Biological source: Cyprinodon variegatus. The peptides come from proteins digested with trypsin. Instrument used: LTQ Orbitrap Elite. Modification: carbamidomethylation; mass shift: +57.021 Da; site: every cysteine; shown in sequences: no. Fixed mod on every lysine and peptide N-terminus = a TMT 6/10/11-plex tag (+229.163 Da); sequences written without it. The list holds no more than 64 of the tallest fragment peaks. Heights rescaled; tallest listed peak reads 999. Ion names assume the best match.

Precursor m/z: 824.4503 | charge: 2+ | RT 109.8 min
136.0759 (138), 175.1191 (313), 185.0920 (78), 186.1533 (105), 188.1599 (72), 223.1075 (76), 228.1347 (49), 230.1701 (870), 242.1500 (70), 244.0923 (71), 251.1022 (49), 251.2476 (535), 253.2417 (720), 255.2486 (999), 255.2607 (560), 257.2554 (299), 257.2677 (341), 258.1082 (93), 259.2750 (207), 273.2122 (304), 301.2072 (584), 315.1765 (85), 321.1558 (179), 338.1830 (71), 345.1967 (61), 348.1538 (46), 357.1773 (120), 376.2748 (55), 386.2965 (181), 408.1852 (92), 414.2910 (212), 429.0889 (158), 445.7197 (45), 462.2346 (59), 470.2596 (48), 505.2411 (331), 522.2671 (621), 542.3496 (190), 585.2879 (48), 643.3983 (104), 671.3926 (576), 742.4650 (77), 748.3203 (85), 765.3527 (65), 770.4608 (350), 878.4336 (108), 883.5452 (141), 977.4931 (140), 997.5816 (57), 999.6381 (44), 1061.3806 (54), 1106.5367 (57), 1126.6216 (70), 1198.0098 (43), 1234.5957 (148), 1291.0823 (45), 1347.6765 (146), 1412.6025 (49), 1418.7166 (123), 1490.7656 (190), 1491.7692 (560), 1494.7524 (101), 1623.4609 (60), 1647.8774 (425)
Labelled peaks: 136.0759 (imm(Y)), 175.1191 (y1), 230.1701 (cleaved tag), 273.2122 (a1), 301.2072 (b1), 321.1558 (y2-NH3), 338.1830 (y2), 348.1538 (internal PSY), 357.1773 (internal QEV), 386.2965 (a2), 408.1852 (y3-NH3), 414.2910 (b2), 470.2596 (internal IQEV), 505.2411 (y4-NH3), 522.2671 (y4), 542.3496 (b3), 643.3983 (a4), 671.3926 (b4), 742.4650 (a5), 748.3203 (y6-NH3), 765.3527 (y6), 770.4608 (b5), 878.4336 (y7), 883.5452 (b6), 997.5816 (b7), 1106.5367 (y9), 1126.6216 (b8), 1234.5957 (y10), 1347.6765 (y11)
Top candidate: AIQEVLNEPSYR
Certainty: high
Molecular formula: C70[13C]4H119N18[15N]O23
Monoisotopic mass: 1646.8831 Da
Error: +1.8 ppm
Bonds covered: 10 of 11
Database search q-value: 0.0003
Neutral mass: 1646.886 Da